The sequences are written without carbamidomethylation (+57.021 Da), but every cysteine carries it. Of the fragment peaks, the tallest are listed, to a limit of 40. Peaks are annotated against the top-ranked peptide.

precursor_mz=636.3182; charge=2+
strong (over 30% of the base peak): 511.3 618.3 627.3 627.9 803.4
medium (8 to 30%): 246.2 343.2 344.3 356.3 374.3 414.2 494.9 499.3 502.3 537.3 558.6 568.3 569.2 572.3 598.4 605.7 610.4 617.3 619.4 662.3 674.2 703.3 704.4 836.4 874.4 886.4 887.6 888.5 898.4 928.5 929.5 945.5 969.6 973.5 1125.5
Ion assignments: 246.2 y(2) | 374.3 y(4) | 617.3 y(7) | 674.2 y(8) | 803.4 y(9) | 874.4 y(10) | 558.6 y(12)++ | 598.4 b(6) | 898.4 b(10) | 969.6 b(11) | 356.3 y(4)-H2O | 627.3 prec-H2O++
Best hit: GVLQAEGGDAAGAR (98%)
Modified residues: none
Precursor mass error: -3.7 ppm
Cleavages seen: 8 of 13
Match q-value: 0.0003
Protein match: Uncharacterized protein (AB1Y20_003567, A0AB34J522)
Protein positions: 348-361
Neutral mass: 1270.622 Da
Stretches of unproven order: G1-V2, L3-Q4, G8-A10, A13-R14

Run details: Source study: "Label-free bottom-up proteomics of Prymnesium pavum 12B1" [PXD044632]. Organism(s): Prymnesium parvum. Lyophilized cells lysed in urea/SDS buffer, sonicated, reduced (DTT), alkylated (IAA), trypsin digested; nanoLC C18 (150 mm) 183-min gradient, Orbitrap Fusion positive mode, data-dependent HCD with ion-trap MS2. Sample details: strain: 12B1; material: lyophilized cell pellet; extract: tryptic peptides (urea/SDS lysate). Digestion was done with trypsin. Peptides were fragmented with CID and the spectra were recorded on Orbitrap Fusion. Fragment m/z values are accurate only to about 0.5.